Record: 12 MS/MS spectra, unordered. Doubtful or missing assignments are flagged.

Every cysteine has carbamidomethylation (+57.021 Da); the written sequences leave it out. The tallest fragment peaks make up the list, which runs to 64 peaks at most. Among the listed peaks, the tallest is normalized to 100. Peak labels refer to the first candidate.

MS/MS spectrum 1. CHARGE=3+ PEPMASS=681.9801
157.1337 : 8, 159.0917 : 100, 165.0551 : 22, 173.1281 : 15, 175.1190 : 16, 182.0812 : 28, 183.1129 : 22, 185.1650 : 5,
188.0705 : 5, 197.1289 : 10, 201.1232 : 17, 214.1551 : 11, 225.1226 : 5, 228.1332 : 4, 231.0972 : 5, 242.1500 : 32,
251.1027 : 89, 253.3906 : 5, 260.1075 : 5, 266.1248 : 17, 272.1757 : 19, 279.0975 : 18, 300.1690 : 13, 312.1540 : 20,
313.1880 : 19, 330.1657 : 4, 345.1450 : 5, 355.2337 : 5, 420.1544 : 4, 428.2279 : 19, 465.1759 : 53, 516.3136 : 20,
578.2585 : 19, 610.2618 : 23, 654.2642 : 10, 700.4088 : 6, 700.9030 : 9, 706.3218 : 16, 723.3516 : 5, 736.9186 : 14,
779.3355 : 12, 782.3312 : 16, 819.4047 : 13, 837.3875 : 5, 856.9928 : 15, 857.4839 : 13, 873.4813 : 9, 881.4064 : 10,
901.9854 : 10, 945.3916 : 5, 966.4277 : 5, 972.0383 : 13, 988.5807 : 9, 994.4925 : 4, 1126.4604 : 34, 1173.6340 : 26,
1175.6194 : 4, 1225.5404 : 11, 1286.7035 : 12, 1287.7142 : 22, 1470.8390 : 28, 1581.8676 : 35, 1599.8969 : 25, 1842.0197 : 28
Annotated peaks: 182.08 -> y1+ +Y | 345.15 -> y2+ +Y | 610.26 -> y4+ +HQ | 723.35 -> y5+ +L | 837.39 -> y6+ +N | 966.43 -> y7+ +E | 1126.46 -> y8+ +C | 1225.54 -> y9+ +V | 279.10 -> b2+ +DY | 465.18 -> b3+ +W | 578.26 -> b4+ +L | 706.32 -> b5+ +Q | 819.40 -> b6+ +I | 251.10 -> a2+ | 355.23 -> internal-LQI | 428.23 -> internal-WLQ | 159.09 -> immonium W
ID: DYWLQIVCENLHQYY
Match confidence: confident, 99%
Backbone bonds with an ion: 12 of 14
Taxon: Nematostella vectensis

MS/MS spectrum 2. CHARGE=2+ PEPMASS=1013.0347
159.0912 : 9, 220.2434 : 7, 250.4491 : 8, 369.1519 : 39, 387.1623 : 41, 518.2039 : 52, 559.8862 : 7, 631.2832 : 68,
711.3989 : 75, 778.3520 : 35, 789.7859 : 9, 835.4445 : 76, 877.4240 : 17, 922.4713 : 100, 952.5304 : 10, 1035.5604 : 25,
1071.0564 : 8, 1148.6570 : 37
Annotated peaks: 835.44 -> y7+ | 922.47 -> y8+ +S | 1035.56 -> y9+ +L | 1148.66 -> y10+ +I | 387.16 -> b4+ | 518.20 -> b5+ +M | 631.28 -> b6+ +L | 778.35 -> b7+ +F | 877.42 -> b8+ +V | 369.15 -> b4-H2O+
ID: [Carbamyl]-ANSAMLFVILSPVGPYFR
Match confidence: possible, 40%

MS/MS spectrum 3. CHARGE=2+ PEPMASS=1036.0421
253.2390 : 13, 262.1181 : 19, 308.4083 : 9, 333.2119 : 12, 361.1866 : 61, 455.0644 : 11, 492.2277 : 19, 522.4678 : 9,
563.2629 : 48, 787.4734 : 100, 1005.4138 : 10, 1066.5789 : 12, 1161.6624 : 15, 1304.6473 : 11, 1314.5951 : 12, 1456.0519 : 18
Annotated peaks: 333.21 -> y3+ +SVK | 787.47 -> y7+ | 1161.66 -> y10+ +FNL | 262.12 -> b2+ +[Carbamyl]-FA | 361.19 -> b3+ +V | 492.23 -> b4+ +M | 563.26 -> b5+ +A
ID: [Carbamyl]-FAVMAFEAFNLPPFISVK
Match confidence: possible, 40%

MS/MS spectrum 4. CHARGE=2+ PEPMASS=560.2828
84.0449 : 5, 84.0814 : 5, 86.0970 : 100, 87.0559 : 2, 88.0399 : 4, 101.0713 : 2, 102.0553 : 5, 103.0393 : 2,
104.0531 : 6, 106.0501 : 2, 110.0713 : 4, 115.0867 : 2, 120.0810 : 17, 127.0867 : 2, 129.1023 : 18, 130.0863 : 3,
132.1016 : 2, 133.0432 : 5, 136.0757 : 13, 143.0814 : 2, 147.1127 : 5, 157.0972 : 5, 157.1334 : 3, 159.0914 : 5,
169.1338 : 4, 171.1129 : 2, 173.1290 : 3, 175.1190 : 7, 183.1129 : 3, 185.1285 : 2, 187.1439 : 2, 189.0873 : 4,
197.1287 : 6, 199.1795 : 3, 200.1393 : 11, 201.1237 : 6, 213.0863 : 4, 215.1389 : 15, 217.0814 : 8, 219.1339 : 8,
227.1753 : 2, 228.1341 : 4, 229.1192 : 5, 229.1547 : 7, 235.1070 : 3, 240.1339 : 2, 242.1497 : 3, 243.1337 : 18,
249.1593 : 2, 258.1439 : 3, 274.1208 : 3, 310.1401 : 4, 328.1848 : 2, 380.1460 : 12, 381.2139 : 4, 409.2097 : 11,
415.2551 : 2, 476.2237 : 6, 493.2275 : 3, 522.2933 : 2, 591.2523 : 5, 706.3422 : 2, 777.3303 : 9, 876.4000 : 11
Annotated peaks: 106.05 -> y1+ +S | 219.13 -> y2+ +I | 415.26 -> y4+ +PV | 217.08 -> b2+ +SE | 380.15 -> b3+ +Y | 493.23 -> b4+ +I | 88.04 -> y1-H2O+ | 201.12 -> y2-H2O+ | 189.09 -> a2+ | 310.14 -> internal-PDP | 409.21 -> internal-PDPV | 522.29 -> internal-PDPVI | 84.04 -> immonium E-H2O | 86.10 -> immonium L/I | 102.06 -> immonium E | 136.08 -> immonium Y
ID: SEYIPDPVIS
Match confidence: likely, 70%

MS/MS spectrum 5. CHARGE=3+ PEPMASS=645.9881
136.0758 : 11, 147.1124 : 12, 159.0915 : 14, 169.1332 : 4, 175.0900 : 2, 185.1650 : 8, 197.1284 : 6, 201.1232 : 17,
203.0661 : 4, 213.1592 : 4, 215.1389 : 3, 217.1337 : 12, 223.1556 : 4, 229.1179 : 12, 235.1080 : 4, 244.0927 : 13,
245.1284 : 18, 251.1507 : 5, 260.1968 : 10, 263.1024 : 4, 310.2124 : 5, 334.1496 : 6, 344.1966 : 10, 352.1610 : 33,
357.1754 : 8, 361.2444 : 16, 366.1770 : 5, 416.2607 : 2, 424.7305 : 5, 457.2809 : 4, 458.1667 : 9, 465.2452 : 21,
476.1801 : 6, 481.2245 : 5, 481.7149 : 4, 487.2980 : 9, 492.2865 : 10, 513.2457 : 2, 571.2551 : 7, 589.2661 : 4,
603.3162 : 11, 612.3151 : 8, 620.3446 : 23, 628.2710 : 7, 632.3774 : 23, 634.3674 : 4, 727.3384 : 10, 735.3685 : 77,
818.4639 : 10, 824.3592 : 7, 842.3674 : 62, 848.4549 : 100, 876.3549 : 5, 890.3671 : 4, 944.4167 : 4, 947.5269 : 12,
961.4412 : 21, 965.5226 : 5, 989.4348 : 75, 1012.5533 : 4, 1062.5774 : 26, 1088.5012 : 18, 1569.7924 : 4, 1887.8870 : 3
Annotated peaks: 147.11 -> y1+ +K | 260.20 -> y2+ +L | 361.24 -> y3+ +T | 492.29 -> y4+ +M | 620.34 -> y5+ +Q | 735.37 -> y6+ +D | 848.45 -> y7+ +I | 424.73 -> y7++ | 947.53 -> y8+ +V | 352.16 -> b3+ +VDH | 465.25 -> b4+ +I | 612.32 -> b5+ +F | 727.34 -> b6+ +D | 842.37 -> b7+ +D | 989.43 -> b8+ +F | 1088.50 -> b9+ +V | 603.32 -> y5-NH3+ | 334.15 -> b3-H2O+ | 824.36 -> b7-H2O+ | 961.44 -> a8+ | 185.17 -> internal-VI-CO | 197.13 -> internal-TL-H2O | 201.12 -> internal-ID-CO | 213.16 -> internal-VI | 215.14 -> internal-TL | 223.16 -> internal-HI-CO | 229.12 -> internal-ID | 235.11 -> internal-FD-CO | 244.09 -> internal-DQ | 251.15 -> internal-HI | 263.10 -> internal-FD | 357.18 -> internal-IDQ | 366.18 -> internal-DHI | 476.18 -> internal-DQMT | 513.25 -> internal-DHIF
ID: VDHIFDDFVIDQMTLK
Match confidence: confident, 99%
Backbone bonds with an ion: 13 of 15
Taxon: Nematostella vectensis

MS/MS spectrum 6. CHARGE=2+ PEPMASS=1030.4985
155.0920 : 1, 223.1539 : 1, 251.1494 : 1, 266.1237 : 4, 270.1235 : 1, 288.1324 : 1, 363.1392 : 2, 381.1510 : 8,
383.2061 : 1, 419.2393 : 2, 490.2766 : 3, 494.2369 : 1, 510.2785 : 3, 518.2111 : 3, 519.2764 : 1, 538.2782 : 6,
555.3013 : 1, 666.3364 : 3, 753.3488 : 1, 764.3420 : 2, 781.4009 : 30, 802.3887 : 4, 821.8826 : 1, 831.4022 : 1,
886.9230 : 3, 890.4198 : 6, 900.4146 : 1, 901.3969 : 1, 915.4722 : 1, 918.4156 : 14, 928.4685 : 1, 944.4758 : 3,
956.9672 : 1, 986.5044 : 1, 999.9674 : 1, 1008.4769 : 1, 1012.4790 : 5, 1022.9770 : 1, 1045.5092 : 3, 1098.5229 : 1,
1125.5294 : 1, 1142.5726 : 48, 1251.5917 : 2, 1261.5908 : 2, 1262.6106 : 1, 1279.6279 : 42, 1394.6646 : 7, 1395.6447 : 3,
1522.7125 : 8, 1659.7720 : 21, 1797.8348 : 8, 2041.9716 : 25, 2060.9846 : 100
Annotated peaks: 419.24 -> y3+ +RPF | 490.28 -> y4+ +A | 781.40 -> y7+ +PGH | 944.48 -> y8+ +Y | 1045.51 -> y9+ +T | 1142.57 -> y10+ +P | 1279.63 -> y11+ +H | 1394.66 -> y12+ +D | 1522.71 -> y13+ +Q | 1659.77 -> y14+ +H | 886.92 -> y15++ +I | 288.13 -> b2+ +WT | 538.28 -> b4+ +IH | 666.34 -> b5+ +Q | 918.42 -> b7+ +DH | 1797.83 -> b15+ | 1125.53 -> y10-NH3+ | 1262.61 -> y11-NH3+ | 753.35 -> y13-NH3++ | 821.88 -> y14-NH3++ | 928.47 -> y16-H2O++ | 270.12 -> b2-H2O+ | 383.21 -> b3-H2O+ | 764.34 -> b6-NH3+ | 900.41 -> b7-H2O+ | 901.40 -> b7-NH3+ | 1098.52 -> b9-H2O+ | 1261.59 -> b10-H2O+ | 890.42 -> b15-H2O++ | 510.28 -> a4+ | 223.15 -> internal-IH-CO | 251.15 -> internal-IH | 266.12 -> internal-HQ | 381.15 -> internal-HQD | 494.24 -> internal-IHQD | 518.21 -> internal-HQDH | 519.28 -> internal-PGHAR
ID: WTIHQDHPTYPGHARPF
Match confidence: confident, 99%
Backbone bonds with an ion: 12 of 16

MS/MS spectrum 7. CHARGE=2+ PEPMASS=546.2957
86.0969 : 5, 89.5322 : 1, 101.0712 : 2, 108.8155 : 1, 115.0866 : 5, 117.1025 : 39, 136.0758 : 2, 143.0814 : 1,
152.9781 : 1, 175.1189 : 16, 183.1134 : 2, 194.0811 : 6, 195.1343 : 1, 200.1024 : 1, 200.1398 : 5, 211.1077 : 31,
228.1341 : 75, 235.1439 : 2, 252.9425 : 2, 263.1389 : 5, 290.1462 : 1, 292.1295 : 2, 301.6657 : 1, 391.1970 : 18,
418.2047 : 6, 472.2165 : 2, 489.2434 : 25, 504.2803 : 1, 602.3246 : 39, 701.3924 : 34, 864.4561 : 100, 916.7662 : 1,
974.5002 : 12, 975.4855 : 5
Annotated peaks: 175.12 -> y1+ +R | 290.15 -> y2+ +D | 418.20 -> y3+ +Q | 489.24 -> y4+ +A | 602.32 -> y5+ +L | 301.67 -> y5++ | 701.39 -> y6+ +V | 864.46 -> y7+ +Y | 228.13 -> b2+ +VQ | 391.20 -> b3+ +Y | 472.22 -> y4-NH3+ | 974.50 -> y8-H2O+ | 975.49 -> y8-NH3+ | 211.11 -> b2-NH3+ | 200.14 -> a2+ | 200.10 -> internal-AQ | 235.14 -> internal-YV-CO | 263.14 -> internal-YV | 292.13 -> internal-QY | 504.28 -> internal-QYVL | 86.10 -> immonium L/I | 101.07 -> immonium Q | 136.08 -> immonium Y
ID: VQYVLAQDR
Match confidence: confident, 99%
Backbone bonds with an ion: 7 of 8
Taxon: Nematostella vectensis

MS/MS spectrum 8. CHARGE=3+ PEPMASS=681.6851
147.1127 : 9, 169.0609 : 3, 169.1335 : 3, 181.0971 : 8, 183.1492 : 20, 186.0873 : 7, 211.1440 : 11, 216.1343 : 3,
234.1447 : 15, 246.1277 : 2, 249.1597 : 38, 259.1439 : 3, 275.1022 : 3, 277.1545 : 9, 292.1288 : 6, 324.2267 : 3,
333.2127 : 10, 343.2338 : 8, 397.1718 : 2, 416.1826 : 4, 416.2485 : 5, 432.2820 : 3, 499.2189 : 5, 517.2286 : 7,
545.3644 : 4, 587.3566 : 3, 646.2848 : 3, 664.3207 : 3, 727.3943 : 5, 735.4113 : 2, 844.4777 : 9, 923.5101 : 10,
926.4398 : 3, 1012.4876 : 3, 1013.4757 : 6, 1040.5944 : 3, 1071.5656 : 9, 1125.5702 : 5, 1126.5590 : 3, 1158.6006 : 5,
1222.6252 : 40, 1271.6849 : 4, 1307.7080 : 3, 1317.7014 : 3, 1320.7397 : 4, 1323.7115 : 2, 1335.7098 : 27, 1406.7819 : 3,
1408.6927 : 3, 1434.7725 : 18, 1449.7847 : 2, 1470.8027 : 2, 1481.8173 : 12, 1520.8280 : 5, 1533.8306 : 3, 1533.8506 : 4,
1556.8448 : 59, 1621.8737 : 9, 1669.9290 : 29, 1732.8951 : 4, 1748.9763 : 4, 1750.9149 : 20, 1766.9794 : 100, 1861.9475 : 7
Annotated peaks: 147.11 -> y1+ +K | 343.23 -> y3+ +PV | 587.36 -> y5+ +PF | 1320.74 -> y11+ | 1449.78 -> y12+ +E | 1520.83 -> y13+ +A | 1621.87 -> y14+ +T | 1750.91 -> y15+ +E | 292.13 -> b2+ +YQ | 1732.90 -> y15-H2O+ | 1861.95 -> y16-NH3+ | 275.10 -> b2-NH3+
ID: YQETAEYFRPGLPFPVK via the M+1 peak
Match confidence: probable, 90%
Backbone bonds with an ion: 8 of 16
Taxon: Nematostella vectensis

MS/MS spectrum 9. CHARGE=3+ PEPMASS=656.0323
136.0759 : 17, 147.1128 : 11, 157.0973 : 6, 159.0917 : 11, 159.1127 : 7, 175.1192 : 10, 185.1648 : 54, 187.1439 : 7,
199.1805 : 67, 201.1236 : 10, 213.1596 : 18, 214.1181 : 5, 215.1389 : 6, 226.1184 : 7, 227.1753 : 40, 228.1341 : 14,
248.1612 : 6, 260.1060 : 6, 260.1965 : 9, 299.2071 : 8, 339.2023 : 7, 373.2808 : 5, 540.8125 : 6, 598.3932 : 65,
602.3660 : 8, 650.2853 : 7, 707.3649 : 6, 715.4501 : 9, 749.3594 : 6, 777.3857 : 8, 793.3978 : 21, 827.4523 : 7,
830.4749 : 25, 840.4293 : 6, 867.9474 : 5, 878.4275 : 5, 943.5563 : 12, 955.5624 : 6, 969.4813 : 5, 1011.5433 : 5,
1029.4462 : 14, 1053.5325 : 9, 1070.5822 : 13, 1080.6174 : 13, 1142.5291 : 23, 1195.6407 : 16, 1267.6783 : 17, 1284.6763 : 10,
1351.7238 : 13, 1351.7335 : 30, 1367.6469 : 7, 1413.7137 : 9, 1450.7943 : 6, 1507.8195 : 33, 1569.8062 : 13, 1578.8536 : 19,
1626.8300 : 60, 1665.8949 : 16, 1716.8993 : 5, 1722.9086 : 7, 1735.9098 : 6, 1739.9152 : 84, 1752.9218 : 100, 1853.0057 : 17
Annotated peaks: 175.12 -> y1+ +R | 602.37 -> y6+ | 715.45 -> y7+ +L | 830.47 -> y8+ +D | 943.56 -> y9+ +I | 1080.62 -> y10+ +H | 540.81 -> y10++ | 1195.64 -> y11+ +D | 1351.73 -> y13+ +GV | 1450.79 -> y14+ +V | 1507.82 -> y15+ +G | 1578.85 -> y16+ +A | 1665.89 -> y17+ +S | 1752.92 -> y18+ +S | 213.16 -> b2+ +VI | 1735.91 -> y18-NH3+ | 185.16 -> a2+ | 214.12 -> internal-GVG | 228.13 -> internal-AGV
ID: VISSAGVGVDHIDLAAATIR via the M+1 peak
Match confidence: confident, 99%
Backbone bonds with an ion: 13 of 19
Taxon: Nematostella vectensis

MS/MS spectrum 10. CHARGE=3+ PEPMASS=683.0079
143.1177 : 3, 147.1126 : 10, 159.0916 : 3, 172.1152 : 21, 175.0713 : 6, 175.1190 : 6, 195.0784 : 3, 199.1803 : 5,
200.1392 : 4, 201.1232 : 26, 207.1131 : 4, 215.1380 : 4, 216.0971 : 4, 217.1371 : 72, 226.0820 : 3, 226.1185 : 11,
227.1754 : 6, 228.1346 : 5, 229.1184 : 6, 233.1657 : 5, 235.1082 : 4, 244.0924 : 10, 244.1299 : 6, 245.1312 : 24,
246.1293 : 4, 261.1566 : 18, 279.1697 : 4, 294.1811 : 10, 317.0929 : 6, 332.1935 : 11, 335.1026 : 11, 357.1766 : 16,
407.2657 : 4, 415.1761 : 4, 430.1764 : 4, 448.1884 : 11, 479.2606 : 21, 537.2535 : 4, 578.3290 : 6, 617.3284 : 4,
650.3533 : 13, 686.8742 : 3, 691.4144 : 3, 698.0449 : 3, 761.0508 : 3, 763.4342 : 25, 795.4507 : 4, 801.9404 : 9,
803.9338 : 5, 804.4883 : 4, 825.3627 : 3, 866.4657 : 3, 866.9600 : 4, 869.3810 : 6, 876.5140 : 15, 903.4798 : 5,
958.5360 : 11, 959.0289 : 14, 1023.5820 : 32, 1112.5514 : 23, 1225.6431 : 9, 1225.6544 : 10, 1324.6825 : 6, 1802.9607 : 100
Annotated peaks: 147.11 -> y1+ +K | 294.18 -> y2+ +F | 407.27 -> y3+ +L | 650.35 -> y5+ +NE | 763.43 -> y6+ +L | 876.51 -> y7+ +I | 1023.58 -> y8+ +F | 175.07 -> b2+ +SS | 335.10 -> b3+ +C | 448.19 -> b4+ +I | 317.09 -> b3-H2O+ | 430.18 -> b4-H2O+ | 357.18 -> internal-LNE
ID: SSCIMTNTQFILNELFK via the M+1 peak
Match confidence: confident, 99%
Backbone bonds with an ion: 10 of 16
Taxon: Nematostella vectensis

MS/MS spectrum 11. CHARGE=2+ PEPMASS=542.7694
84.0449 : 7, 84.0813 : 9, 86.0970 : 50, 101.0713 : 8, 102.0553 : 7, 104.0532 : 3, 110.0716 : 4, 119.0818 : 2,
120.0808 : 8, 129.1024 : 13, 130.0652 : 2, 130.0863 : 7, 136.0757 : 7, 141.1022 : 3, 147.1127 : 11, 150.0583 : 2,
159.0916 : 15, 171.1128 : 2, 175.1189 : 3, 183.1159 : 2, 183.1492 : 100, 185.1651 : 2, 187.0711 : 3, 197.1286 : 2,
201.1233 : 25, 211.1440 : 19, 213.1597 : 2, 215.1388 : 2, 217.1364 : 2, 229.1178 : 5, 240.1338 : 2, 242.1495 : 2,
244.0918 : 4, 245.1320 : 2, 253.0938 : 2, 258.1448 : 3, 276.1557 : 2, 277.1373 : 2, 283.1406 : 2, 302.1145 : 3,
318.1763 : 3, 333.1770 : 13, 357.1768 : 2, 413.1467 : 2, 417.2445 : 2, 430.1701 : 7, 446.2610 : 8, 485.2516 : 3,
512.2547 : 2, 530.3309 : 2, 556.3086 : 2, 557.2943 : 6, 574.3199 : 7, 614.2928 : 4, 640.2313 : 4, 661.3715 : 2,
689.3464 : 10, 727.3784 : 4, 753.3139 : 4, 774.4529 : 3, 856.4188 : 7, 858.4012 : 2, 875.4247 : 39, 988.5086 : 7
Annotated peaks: 175.12 -> y1+ +R | 485.25 -> y3+ +FY | 614.29 -> y4+ +E | 727.38 -> y5+ +L | 856.42 -> y6+ +E | 229.12 -> b2+ +ID | 201.12 -> a2+ | 84.04 -> immonium E-H2O | 86.10 -> immonium L/I | 102.06 -> immonium E | 120.08 -> immonium F | 136.08 -> immonium Y
ID: IDELEFYR
Match confidence: likely, 75%

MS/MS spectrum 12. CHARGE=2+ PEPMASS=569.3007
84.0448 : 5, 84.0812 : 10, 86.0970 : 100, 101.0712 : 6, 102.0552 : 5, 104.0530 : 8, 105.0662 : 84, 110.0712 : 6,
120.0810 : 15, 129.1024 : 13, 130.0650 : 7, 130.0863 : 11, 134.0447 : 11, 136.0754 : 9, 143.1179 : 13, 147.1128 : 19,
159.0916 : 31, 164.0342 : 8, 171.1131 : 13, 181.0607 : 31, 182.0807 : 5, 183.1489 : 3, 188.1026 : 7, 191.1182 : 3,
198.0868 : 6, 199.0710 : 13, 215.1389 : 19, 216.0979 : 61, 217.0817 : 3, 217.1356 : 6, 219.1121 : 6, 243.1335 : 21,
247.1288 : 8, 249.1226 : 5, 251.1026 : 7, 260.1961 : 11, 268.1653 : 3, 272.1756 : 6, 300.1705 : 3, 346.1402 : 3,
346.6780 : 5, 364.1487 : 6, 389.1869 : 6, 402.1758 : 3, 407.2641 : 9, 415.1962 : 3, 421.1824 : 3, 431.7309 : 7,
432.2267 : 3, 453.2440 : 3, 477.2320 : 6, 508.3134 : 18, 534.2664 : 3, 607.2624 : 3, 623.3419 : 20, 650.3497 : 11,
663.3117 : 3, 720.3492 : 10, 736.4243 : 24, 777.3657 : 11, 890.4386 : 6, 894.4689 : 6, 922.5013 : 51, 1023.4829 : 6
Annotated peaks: 147.11 -> y1+ +K | 260.20 -> y2+ +L | 407.26 -> y3+ +F | 650.35 -> y6+ +GDA | 894.47 -> y8+ +ML | 243.13 -> b2+ +LE | 129.10 -> y1-H2O+ | 130.09 -> y1-NH3+ | 215.14 -> a2+ | 84.04 -> immonium E-H2O | 84.08 -> immonium K-NH3 | 86.10 -> immonium L/I | 102.06 -> immonium E | 104.05 -> immonium M | 120.08 -> immonium F
ID: LEMLGDAFLK via the M+1 peak
Match confidence: possible, 55%

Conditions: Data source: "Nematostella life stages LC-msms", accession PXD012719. Sample source (organism): Nematostella vectensis. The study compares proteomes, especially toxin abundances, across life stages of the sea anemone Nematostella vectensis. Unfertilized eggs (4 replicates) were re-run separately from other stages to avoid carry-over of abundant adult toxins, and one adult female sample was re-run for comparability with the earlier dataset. Cleavage enzyme: trypsin. Measurements were performed with Q Exactive as the instrument. The software merged each recognised isotope cluster into one peak at charge 1.